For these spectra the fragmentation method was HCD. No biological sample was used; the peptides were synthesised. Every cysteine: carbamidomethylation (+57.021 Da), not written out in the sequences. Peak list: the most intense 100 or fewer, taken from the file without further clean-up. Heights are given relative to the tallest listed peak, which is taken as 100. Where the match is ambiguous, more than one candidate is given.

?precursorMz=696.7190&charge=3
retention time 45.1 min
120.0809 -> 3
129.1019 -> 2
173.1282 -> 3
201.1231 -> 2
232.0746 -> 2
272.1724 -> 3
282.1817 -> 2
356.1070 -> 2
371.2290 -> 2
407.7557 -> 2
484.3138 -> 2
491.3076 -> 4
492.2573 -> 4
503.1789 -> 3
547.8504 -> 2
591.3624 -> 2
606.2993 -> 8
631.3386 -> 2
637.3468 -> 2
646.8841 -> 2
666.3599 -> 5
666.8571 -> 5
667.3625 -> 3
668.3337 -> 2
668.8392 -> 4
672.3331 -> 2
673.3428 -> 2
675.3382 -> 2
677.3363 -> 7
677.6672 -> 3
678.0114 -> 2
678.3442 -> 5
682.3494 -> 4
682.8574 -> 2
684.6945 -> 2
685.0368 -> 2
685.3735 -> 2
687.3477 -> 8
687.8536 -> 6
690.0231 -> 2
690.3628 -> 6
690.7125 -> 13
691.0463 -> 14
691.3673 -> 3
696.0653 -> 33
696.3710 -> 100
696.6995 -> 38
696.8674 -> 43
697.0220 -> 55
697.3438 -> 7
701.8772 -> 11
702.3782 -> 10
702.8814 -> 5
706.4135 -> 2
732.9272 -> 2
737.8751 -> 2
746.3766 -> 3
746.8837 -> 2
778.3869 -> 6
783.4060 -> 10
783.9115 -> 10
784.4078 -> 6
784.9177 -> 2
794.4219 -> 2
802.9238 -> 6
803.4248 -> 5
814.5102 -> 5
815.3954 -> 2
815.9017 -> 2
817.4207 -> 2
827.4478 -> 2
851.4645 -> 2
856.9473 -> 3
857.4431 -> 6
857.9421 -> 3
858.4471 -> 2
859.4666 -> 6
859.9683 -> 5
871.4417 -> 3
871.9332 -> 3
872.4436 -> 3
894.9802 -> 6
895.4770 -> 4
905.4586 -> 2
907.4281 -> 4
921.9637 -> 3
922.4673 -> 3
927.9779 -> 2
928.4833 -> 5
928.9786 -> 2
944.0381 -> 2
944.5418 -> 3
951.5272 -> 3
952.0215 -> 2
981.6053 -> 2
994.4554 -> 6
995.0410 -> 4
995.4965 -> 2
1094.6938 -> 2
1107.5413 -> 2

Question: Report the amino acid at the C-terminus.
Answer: R = arginine.

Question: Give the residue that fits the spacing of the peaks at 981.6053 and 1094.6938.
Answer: The distance between the peaks is 113.0885, which fits the residue mass of leucine or isoleucine (L/I), 113.0841.

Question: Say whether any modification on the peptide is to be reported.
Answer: No.

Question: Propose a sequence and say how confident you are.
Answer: {"VSLALLQKQLSETANGYPR": "confident"}

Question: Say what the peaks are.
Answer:
| m/z | ion |
|---|---|
| 691.05 | precursor-H2O+++ M+1 |
| 690.71 | precursor-H2O+++ |
| 606.30 | y(5) |
| 677.34 | y(6) |
| 859.47 | y(15)++ |
| 802.92 | y(14)++ |
| 894.98 | y(16)++ |
| 994.46 | y(9) |
| 778.39 | y(7) |
| 678.34 | y(6) M+1 |
| 859.97 | y(15)++ M+1 |
| 803.42 | y(14)++ M+1 |
| 682.35 | y(12)++ |
| 491.31 | b(9)++ |
| 492.26 | y(4) |
| 907.43 | y(8) |
| 895.48 | y(16)++ M+1 |
| 995.04 | y(18)++ |
| 746.38 | y(13)++ |
| 951.53 | y(17)++ |
| 272.17 | y(2) |
| 173.13 | internal-SL-CO |
| 706.41 | b(13)++ |
| 484.31 | b(5) |
| 737.88 | y(13)-NH3++ |
| 646.88 | b(12)-H2O++ |
| 981.61 | b(9) |
| 746.88 | y(13)++ M+1 |
| 282.18 | b(3)-H2O |
| 201.12 | internal-SL |
| 371.23 | b(4) |
| 682.86 | y(12)++ M+1 |
| 732.93 | b(14)-H2O++ |
| 1107.54 | y(10) |
| 591.36 | b(11)++ |
| 952.02 | y(17)++ M+1 |
| 547.85 | b(10)++ |
| 1094.69 | b(10) |